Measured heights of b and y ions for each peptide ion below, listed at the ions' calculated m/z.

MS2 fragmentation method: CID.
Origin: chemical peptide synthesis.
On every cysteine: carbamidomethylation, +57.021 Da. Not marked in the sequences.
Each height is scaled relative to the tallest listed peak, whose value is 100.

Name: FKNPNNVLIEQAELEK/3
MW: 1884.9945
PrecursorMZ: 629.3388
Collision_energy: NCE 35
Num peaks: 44
195.123 1 y3^2
195.610 1 b3^2
244.137 1 b4^2
276.155 21 y2
276.171 21 b2
295.163 1 y5^2
301.158 1 b5^2
358.180 3 b6^2
359.193 5 y6^2
389.239 21 y3
390.214 17 b3
423.714 6 y7^2
464.256 38 b8^2
480.256 29 y8^2
487.266 2 b4
518.282 38 y4
520.798 30 b9^2
536.798 22 y9^2
585.319 40 b10^2
586.332 13 y10^2
589.319 40 y5
601.309 7 b5
643.354 2 y11^2
649.349 27 b11^2
684.867 39 b12^2
700.375 12 y12^2
715.352 10 b6
717.378 50 y6
748.901 8 y13^2
749.388 33 b13^2
805.923 36 y14^2
805.930 36 b14^2
814.421 34 b7
846.420 100 y7
869.970 1 y15^2
870.452 55 b15^2
927.505 36 b8
959.504 90 y8
1040.589 12 b9
1072.589 48 y9
1169.631 3 b10
1171.657 2 y10
1285.700 1 y11
1368.727 1 b12

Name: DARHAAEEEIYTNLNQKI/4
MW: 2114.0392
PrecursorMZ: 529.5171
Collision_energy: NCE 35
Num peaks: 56
172.090 1 b3^2
184.428 1 b5^3
187.071 1 b2
194.631 1 y3^2
208.107 1 b6^3
240.619 4 b4^2
251.121 3 b7^3
251.653 5 y4^2
260.197 8 y2
276.138 4 b5^2
294.135 1 b8^3
308.195 8 y5^2
311.656 6 b6^2
337.149 2 b9^3
343.172 2 b3
374.844 3 b10^3
376.178 5 b7^2
388.255 8 y3
415.740 34 y7^2
429.198 9 b11^3
440.699 4 b8^2
462.881 45 b12^3
480.231 20 b4
497.272 41 y8^2
500.895 26 b13^3
502.298 73 y4
505.220 51 b9^2
551.268 3 b5
561.762 78 b10^2
576.604 6 b15^3
591.632 2 y15^3
615.382 23 y5
618.335 4 y10^2
619.290 14 b16^3
622.306 4 b6
643.294 51 b11^2
643.666 51 y16^3
667.345 3 y17^3
693.818 25 b12^2
729.425 33 y6
747.378 1 y12^2
750.839 100 b13^2
751.348 100 b7
807.381 21 b14^2
818.415 1 y14^2
830.473 15 y7
864.403 11 b15^2
880.391 1 b8
928.432 79 b16^2
992.480 1 b17^2
993.536 2 y8
1000.513 1 y17^2
1009.433 1 b9
1106.620 1 y9
1122.517 1 b10
1235.663 1 y10

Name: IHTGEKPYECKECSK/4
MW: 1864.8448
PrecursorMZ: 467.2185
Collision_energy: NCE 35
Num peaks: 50
147.113 1 y1
205.113 1 b4^2
234.145 7 y2
251.150 27 b2
255.141 1 b7^3
262.113 1 y4^2
269.635 1 b5^2
271.119 1 y6^3
309.496 1 b8^3
314.134 1 y7^3
326.160 1 y5^2
333.682 2 b6^2
352.198 3 b3
352.510 3 b9^3
394.175 4 y3
406.175 39 y6^2
409.219 1 b4
443.537 6 y10^3
448.552 7 b11^3
463.740 1 b8^2
470.697 1 y7^2
491.566 1 b12^3
505.559 15 y12^3
523.218 8 y4
528.261 10 b9^2
538.262 9 b5
539.241 100 y13^3
552.228 9 y8^2
573.920 9 b14^3
584.927 19 y14^3
600.755 60 y9^2
608.277 4 b10^2
651.313 3 y5
664.802 3 y10^2
666.357 4 b6
672.324 2 b11^2
729.324 1 y11^2
736.846 1 b12^2
757.834 3 y12^2
763.410 1 b7
808.358 1 y13^2
811.344 2 y6
816.861 1 b13^2
860.377 1 b14^2
926.473 1 b8
940.386 1 y7
1055.516 1 b9
1103.450 1 y8
1200.502 1 y9
1328.597 1 y10

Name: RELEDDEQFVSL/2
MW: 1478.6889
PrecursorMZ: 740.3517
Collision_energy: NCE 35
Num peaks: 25
219.134 8 y2
286.151 1 b2
318.202 4 y3
399.235 1 b3
444.191 1 b7^2
465.271 4 y4
508.220 3 b8^2
528.278 5 b4
581.754 57 b9^2
593.329 3 y5
631.288 100 b10^2
643.305 4 b5
674.804 64 b11^2
722.372 8 y6
758.332 3 b6
837.399 1 y7
887.374 5 b7
952.426 1 y8
1015.433 18 b8
1081.468 1 y9
1162.501 24 b9
1194.552 1 y10
1261.570 40 b10
1323.595 1 y11
1348.602 1 b11

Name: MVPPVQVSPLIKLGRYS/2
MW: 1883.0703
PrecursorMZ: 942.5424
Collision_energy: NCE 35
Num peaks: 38
269.113 1 y2
328.169 1 b3
425.214 4 y3
425.222 4 b4
482.236 24 y4
523.821 3 y9^2
524.290 4 b5
567.338 2 y10^2
595.320 31 y5
616.872 1 y11^2
645.386 2 b12^2
652.349 18 b6
680.901 5 y12^2
701.928 2 b13^2
723.415 51 y6
730.435 7 y13^2
730.439 7 b14^2
751.417 34 b7
808.489 12 b15^2
836.499 16 y7
838.449 34 b8
877.022 28 y16^2
890.021 42 b16^2
935.502 1 b9
949.583 3 y8
1046.636 58 y9
1048.586 15 b10
1133.668 100 y10
1161.670 20 b11
1232.736 49 y11
1289.765 6 b12
1360.795 35 y12
1402.849 11 b13
1459.863 10 y13
1459.870 10 b14
1556.916 29 y14
1653.969 23 y15
1753.037 1 y16

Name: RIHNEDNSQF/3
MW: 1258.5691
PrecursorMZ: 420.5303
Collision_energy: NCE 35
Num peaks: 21
166.086 23 y1
204.129 1 b3^2
261.151 1 b4^2
270.192 1 b2
294.145 1 y2
325.672 1 b5^2
381.177 1 y3
383.186 1 b6^2
407.251 1 b3
440.207 8 b7^2
483.723 21 b8^2
495.220 1 y4
495.699 1 y8^2
521.294 1 b4
547.752 100 b9^2
552.241 1 y9^2
610.247 1 y5
650.337 1 b5
765.364 1 b6
879.407 1 b7
966.439 1 b8

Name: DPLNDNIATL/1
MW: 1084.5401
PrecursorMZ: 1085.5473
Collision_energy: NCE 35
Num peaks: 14
304.187 1 y3
326.171 1 b3
417.271 1 y4
440.214 15 b4
531.314 1 y5
555.241 8 b5
646.341 1 y6
669.284 13 b6
760.384 4 y7
782.368 100 b7
853.405 83 b8
873.468 3 y8
954.453 81 b9
970.520 6 y9